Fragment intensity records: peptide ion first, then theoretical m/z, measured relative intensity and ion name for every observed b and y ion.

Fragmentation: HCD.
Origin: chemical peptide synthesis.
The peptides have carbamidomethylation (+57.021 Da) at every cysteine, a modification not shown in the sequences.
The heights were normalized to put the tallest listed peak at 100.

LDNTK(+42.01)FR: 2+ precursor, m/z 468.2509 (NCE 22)
Masse 175.119 Int. 10 "y1"
Masse 229.118 Int. 61 "b2"
Masse 322.187 Int. 33 "y2"
Masse 343.161 Int. 10 "b3"
Masse 354.195 Int. 22 "y5++"
Masse 411.709 Int. 3 "y6++"
Masse 444.209 Int. 6 "b4"
Masse 492.293 Int. 30 "y3"
Masse 593.341 Int. 31 "y4"
Masse 614.314 Int. 6 "b5"
Masse 707.383 Int. 100 "y5"
Masse 822.410 Int. 73 "y6"

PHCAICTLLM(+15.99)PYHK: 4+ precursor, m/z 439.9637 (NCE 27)
Masse 147.113 Int. 9 "y1"
Masse 233.597 Int. 12 "b4++"
Masse 235.119 Int. 28 "b2"
Masse 272.648 Int. 2 "y4++"
Masse 284.172 Int. 15 "y2"
Masse 290.139 Int. 3 "b5++"
Masse 346.165 Int. 3 "y5++"
Masse 370.154 Int. 1 "b6++"
Masse 393.528 Int. 6 "y9+++"
Masse 395.150 Int. 24 "b3"
Masse 402.707 Int. 12 "y6++"
Masse 420.678 Int. 1 "b7++"
Masse 447.235 Int. 4 "y3"
Masse 459.249 Int. 12 "y7++"
Masse 466.187 Int. 100 "b4"
Masse 477.220 Int. 2 "b8++"
Masse 509.773 Int. 18 "y8++"
Masse 544.288 Int. 62 "y4"
Masse 579.271 Int. 31 "b5"
Masse 589.788 Int. 24 "y9++"
Masse 691.323 Int. 29 "y5"
Masse 804.407 Int. 34 "y6"
Masse 840.349 Int. 4 "b7"
Masse 917.491 Int. 13 "y7"
Masse 1018.539 Int. 3 "y8"

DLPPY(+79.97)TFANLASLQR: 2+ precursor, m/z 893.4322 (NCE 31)
Masse 175.119 Int. 2 "y1"
Masse 229.118 Int. 1 "b2"
Masse 503.294 Int. 3 "y4"
Masse 574.331 Int. 3 "y5"
Masse 687.415 Int. 2 "y6"
Masse 730.850 Int. 10 "y12++"
Masse 779.377 Int. 100 "y13++"
Masse 801.458 Int. 3 "y7"
Masse 872.495 Int. 2 "y8"
Masse 1019.563 Int. 2 "y9"
Masse 1120.611 Int. 2 "y10"
Masse 1460.693 Int. 4 "y12"

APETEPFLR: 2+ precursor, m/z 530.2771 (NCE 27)
Masse 169.097 Int. 15 "b2"
Masse 175.119 Int. 3 "y1"
Masse 266.666 Int. 3 "y4++"
Masse 298.140 Int. 8 "b3"
Masse 399.187 Int. 3 "b4"
Masse 435.271 Int. 1 "y3"
Masse 494.759 Int. 100 "y8++"
Masse 528.230 Int. 6 "b5"
Masse 532.324 Int. 35 "y4"
Masse 661.367 Int. 9 "y5"
Masse 762.414 Int. 27 "y6"
Masse 891.457 Int. 24 "y7"
Masse 988.510 Int. 3 "y8"

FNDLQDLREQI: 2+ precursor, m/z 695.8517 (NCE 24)
Masse 132.102 Int. 4 "y1"
Masse 260.160 Int. 9 "y2"
Masse 262.119 Int. 46 "b2"
Masse 377.146 Int. 71 "b3"
Masse 389.203 Int. 10 "y3"
Masse 490.230 Int. 24 "b4"
Masse 545.304 Int. 50 "y4"
Masse 566.275 Int. 9 "b9++"
Masse 618.288 Int. 15 "b5"
Masse 622.318 Int. 11 "y10++"
Masse 630.304 Int. 58 "b10++"
Masse 658.388 Int. 33 "y5"
Masse 733.315 Int. 12 "b6"
Masse 773.415 Int. 72 "y6"
Masse 846.399 Int. 10 "b7"
Masse 901.474 Int. 100 "y7"
Masse 1002.500 Int. 29 "b8"
Masse 1014.558 Int. 33 "y8"
Masse 1129.585 Int. 56 "y9"
Masse 1131.543 Int. 16 "b9"
Masse 1243.628 Int. 10 "y10"

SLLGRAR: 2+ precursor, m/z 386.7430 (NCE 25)
Masse 175.119 Int. 56 "y1"
Masse 201.123 Int. 100 "b2"
Masse 230.143 Int. 8 "y4++"
Masse 246.156 Int. 13 "y2"
Masse 286.685 Int. 46 "y5++"
Masse 314.207 Int. 8 "b3"
Masse 343.227 Int. 29 "y6++"
Masse 459.279 Int. 44 "y4"
Masse 527.330 Int. 21 "b5"
Masse 572.363 Int. 75 "y5"
Masse 598.367 Int. 25 "b6"

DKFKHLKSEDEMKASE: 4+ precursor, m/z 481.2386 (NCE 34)
Masse 148.060 Int. 100 "y1"
Masse 235.092 Int. 31 "y2"
Masse 244.129 Int. 21 "b2"
Masse 283.136 Int. 5 "y5++"
Masse 306.130 Int. 5 "y3"
Masse 328.679 Int. 4 "b5++"
Masse 328.859 Int. 1 "b8+++"
Masse 371.873 Int. 7 "b9+++"
Masse 385.221 Int. 7 "b6++"
Masse 391.198 Int. 17 "b3"
Masse 410.216 Int. 25 "b10+++"
Masse 434.225 Int. 46 "y4"
Masse 453.230 Int. 10 "b11+++"
Masse 468.554 Int. 9 "y12+++"
Masse 492.785 Int. 4 "b8++"
Masse 519.293 Int. 11 "b4"
Masse 539.608 Int. 2 "b13+++"
Masse 557.306 Int. 30 "b9++"
Masse 560.275 Int. 8 "y14+++"
Masse 563.287 Int. 6 "b14+++"
Masse 565.265 Int. 32 "y5"
Masse 592.298 Int. 13 "b15+++"
Masse 614.820 Int. 21 "b10++"
Masse 633.798 Int. 5 "y11++"
Masse 656.352 Int. 4 "b5"
Masse 679.341 Int. 20 "b11++"
Masse 694.308 Int. 6 "y6"
Masse 702.327 Int. 5 "y12++"
Masse 744.861 Int. 15 "b12++"
Masse 766.375 Int. 3 "y13++"
Masse 769.436 Int. 6 "b6"
Masse 808.909 Int. 2 "b13++"
Masse 809.335 Int. 2 "y7"
Masse 897.531 Int. 1 "b7"
Masse 1025.409 Int. 2 "y9"

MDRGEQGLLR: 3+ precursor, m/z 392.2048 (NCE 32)
Masse 175.119 Int. 100 "y1"
Masse 201.147 Int. 3 "y3++"
Masse 247.075 Int. 3 "b2"
Masse 288.203 Int. 65 "y2"
Masse 295.124 Int. 6 "b5++"
Masse 401.287 Int. 19 "y3"
Masse 403.176 Int. 6 "b3"
Masse 458.309 Int. 82 "y4"
Masse 460.197 Int. 5 "b4"
Masse 464.770 Int. 37 "y8++"
Masse 522.283 Int. 71 "y9++"
Masse 586.367 Int. 12 "y5"
Masse 589.240 Int. 34 "b5"
Masse 715.410 Int. 3 "y6"
Masse 772.431 Int. 12 "y7"
Masse 774.320 Int. 9 "b7"

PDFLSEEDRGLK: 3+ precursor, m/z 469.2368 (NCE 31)
Masse 147.113 Int. 45 "y1"
Masse 159.113 Int. 2 "y3++"
Masse 213.087 Int. 77 "b2"
Masse 237.163 Int. 10 "y4++"
Masse 260.197 Int. 4 "y2"
Masse 294.677 Int. 15 "y5++"
Masse 317.218 Int. 4 "y3"
Masse 359.198 Int. 9 "y6++"
Masse 360.155 Int. 41 "b3"
Masse 423.719 Int. 5 "y7++"
Masse 467.235 Int. 58 "y8++"
Masse 473.239 Int. 8 "b4"
Masse 473.319 Int. 15 "y4"
Masse 523.777 Int. 58 "y9++"
Masse 545.246 Int. 2 "b9++"
Masse 560.271 Int. 4 "b5"
Masse 573.757 Int. 10 "b10++"
Masse 588.346 Int. 16 "y5"
Masse 597.312 Int. 70 "y10++"
Masse 654.825 Int. 100 "y11++"
Masse 717.389 Int. 22 "y6"
Masse 846.432 Int. 20 "y7"
Masse 933.464 Int. 76 "y8"
Masse 1046.548 Int. 18 "y9"